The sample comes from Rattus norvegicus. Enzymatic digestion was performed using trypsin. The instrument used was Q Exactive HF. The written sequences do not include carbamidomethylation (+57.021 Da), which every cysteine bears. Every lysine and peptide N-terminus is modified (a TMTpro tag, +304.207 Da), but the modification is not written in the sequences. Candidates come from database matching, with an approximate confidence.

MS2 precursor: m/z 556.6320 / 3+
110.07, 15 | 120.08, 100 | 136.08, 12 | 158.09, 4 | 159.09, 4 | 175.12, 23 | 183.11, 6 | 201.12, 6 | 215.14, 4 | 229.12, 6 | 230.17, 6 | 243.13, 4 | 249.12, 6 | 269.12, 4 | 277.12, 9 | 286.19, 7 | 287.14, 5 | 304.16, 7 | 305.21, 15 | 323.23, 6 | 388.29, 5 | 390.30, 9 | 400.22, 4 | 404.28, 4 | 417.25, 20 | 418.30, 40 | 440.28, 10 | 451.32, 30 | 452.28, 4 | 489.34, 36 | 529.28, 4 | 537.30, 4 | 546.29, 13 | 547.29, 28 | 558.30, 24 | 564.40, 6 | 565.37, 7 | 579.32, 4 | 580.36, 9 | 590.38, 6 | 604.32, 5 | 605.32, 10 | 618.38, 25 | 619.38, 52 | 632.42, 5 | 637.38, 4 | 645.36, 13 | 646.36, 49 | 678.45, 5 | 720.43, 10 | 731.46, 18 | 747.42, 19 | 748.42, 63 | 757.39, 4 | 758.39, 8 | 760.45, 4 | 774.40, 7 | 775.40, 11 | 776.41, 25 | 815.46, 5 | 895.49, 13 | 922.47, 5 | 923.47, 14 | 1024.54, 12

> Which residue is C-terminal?
That is arginine (R).

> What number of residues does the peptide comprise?
Residues: 11.

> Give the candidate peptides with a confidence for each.
IAEEFEVELER
ID confidence: 0.99
Other contenders: none close

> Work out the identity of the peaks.
F immonium = 120.08, y1-NH3 = 158.09, y1 = 175.12, y2-NH3 = 287.14, y2 = 304.16, whole tag = 305.21, a1 = 390.30, y3-NH3 = 400.22, y3 = 417.25, b1 = 418.30, b2 = 489.34, y4 = 546.29, a3 = 590.38, b3 = 618.38, y5 = 645.36, b4 = 747.42, y6 = 774.40

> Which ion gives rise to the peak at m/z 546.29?
The annotation at m/z 546.29 is y4, which stands for the last 4 residues (ELER), charge 1+.

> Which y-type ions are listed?
y1, y2, y3, y4, y5 and y6.

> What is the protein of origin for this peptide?
Pyruvate carboxylase, mitochondrial (Pc, P52873), residues 1044 to 1054.